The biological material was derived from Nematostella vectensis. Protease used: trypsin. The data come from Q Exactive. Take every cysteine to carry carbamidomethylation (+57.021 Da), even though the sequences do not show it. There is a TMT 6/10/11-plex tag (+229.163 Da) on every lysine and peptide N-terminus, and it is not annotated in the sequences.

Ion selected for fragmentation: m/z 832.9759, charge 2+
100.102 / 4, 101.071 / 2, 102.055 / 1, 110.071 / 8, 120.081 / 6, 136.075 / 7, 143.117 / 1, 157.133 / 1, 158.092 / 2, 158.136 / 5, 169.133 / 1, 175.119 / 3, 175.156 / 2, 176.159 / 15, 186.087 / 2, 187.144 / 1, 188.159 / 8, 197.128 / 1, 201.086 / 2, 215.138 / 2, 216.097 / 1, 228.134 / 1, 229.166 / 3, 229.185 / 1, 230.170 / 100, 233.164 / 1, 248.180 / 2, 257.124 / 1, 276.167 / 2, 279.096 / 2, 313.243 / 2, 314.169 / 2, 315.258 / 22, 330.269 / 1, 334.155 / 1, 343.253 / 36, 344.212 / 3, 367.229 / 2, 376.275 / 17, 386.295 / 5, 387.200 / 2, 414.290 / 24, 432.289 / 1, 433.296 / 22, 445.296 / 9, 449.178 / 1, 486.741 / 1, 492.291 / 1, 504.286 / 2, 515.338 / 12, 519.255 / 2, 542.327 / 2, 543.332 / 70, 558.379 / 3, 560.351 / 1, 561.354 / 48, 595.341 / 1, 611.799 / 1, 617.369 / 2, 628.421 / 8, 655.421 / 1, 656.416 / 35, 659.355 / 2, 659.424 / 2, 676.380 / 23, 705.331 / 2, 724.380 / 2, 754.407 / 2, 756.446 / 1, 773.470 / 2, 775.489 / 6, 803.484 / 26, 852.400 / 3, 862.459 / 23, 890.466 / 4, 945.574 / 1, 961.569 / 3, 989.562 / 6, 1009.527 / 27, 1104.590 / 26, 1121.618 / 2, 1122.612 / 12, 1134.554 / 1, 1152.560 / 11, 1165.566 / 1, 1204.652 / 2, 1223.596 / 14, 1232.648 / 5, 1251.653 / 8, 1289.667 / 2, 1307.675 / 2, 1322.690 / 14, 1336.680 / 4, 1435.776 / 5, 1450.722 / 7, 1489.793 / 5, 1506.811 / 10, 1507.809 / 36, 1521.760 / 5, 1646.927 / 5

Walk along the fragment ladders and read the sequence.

Precursor: m/z 832.9759; charge: 2+; neutral mass: 1663.937 Da.

The y-ion series, read from the C-terminus, with a start of 19.018 (water plus a proton):
y1 376.275: +357.257 = K(+229.16)
y2 433.296: +57.021 = G
y3 561.354: +128.058 = Q
y4 676.380: +115.026 = D
y5 862.459: +186.079 = W
y6 1009.527: +147.068 = F
y7 1122.612: +113.085 = L/I
y8 1251.653: +129.041 = E
y9 1322.690: +71.037 = A
Whole peptide (MH+) minus the last y ion: 342.25 = L/I with the terminal +229.16

b series read N-terminus first; origin at a proton (1.007):
b1 343.253: +342.246 = L/I with the terminal +229.16
b2 414.290: +71.037 = A
b3 543.332: +129.042 = E
b4 656.416: +113.084 = L/I
b5 803.484: +147.068 = F
b6 989.562: +186.078 = W
b7 1104.590: +115.028 = D
b8 1232.648: +128.058 = Q
b9 1289.667: +57.019 = G
Step from the final b ion to the whole peptide (MH+ - H2O): 357.27 = K(+229.16)

We match the spectrum to LAEIFWDQGK, calculated mass 1663.934 Da. These steps cannot tell L from I.

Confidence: 99%
Marked peaks:
mz,ion
101.071,imm. Q
102.055,imm. E
120.081,imm. F
158.092,QG-CO internal
186.087,QG internal
201.086,AE internal
230.170,intact tag
314.169,AEI internal
315.258,a1
334.155,FW internal
343.253,b1
376.275,y1
386.295,a2
414.290,b2
433.296,y2
449.178,FWD internal
515.338,a3
543.332,b3
561.354,y3
628.421,a4
656.416,b4
659.355,y4-NH3
676.380,y4
775.489,a5
803.484,b5
862.459,y5
961.569,a6
989.562,b6
1009.527,y6
1104.590,b7
1122.612,y7
1204.652,a8
1232.648,b8
1251.653,y8
1289.667,b9
1322.690,y9